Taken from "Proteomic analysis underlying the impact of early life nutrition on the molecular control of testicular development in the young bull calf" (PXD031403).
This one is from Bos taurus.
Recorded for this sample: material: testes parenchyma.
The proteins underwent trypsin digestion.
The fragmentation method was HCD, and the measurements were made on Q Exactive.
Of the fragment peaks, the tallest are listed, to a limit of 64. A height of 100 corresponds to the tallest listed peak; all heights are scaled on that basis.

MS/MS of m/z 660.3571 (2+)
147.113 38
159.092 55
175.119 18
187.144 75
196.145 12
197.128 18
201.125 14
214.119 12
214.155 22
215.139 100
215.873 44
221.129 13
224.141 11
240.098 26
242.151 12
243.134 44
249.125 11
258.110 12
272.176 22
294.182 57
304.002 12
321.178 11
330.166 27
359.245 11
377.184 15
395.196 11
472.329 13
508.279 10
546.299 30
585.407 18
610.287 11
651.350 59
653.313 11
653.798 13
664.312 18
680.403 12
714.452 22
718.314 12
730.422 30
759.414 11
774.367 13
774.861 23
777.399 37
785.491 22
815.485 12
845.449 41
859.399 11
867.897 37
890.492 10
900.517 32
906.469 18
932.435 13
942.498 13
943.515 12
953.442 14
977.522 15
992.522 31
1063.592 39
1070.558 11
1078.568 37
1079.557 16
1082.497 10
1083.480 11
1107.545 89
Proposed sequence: QLTSLLEDVSSK (confidence 0.99)
PTMs: none
Elemental formula: C56H98N14O22
Mass error: +1.2 ppm
Share of listed intensity explained: 17%
Cleavages seen: 7 of 11
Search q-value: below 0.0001
Protein's organism: Bos taurus
Peak labels:
147.113,y1
214.155,a2
224.141,b2-H2O
242.151,b2
321.178,y3
651.350,precursor-H2O 2+
664.312,y6
777.399,y7
890.492,y8
977.522,y9
1078.568,y10